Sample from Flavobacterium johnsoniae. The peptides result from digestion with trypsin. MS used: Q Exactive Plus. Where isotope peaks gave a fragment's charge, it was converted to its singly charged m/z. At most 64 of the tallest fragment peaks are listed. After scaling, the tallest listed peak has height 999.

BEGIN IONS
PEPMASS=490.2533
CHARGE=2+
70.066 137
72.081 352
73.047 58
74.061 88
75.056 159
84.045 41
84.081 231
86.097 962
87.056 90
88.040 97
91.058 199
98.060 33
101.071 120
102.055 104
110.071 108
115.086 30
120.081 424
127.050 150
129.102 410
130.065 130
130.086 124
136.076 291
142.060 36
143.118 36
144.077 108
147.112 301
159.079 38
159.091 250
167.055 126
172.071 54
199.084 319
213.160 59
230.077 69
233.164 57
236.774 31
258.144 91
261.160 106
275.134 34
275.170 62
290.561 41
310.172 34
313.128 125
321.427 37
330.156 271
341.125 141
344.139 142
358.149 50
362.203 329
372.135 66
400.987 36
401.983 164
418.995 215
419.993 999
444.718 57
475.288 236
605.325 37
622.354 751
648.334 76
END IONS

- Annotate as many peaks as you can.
  84.045  Imm-Q-NH3
84.081  Imm-K-NH3
86.097  Imm-L/I
101.071  Imm-Q
110.071  Imm-H
120.081  Imm-F
129.102  y1-H2O
130.086  y1-NH3
136.076  Imm-Y
147.112  y1
233.164  int FI-CO
258.144  y2-NH3
261.160  int FI
275.170  y2
330.156  a3
358.149  b3
362.203  y3
475.288  y4
605.325  y5-NH3
622.354  y5

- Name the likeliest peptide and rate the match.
  YHGFISQK [0.90]; or YGHFISQK [0.05]

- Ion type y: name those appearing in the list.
  y1, y2, y3, y4 and y5.

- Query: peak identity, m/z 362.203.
  m/z 362.203 is identified as y3, representing the last 3 residues (SQK), charge 1+.

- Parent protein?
  Predicted DNA-binding transcriptional regulator YafY, contains an HTH and WYL domains (SAMN05444388_10920, A0A1M5RUY1), residues 258 to 265.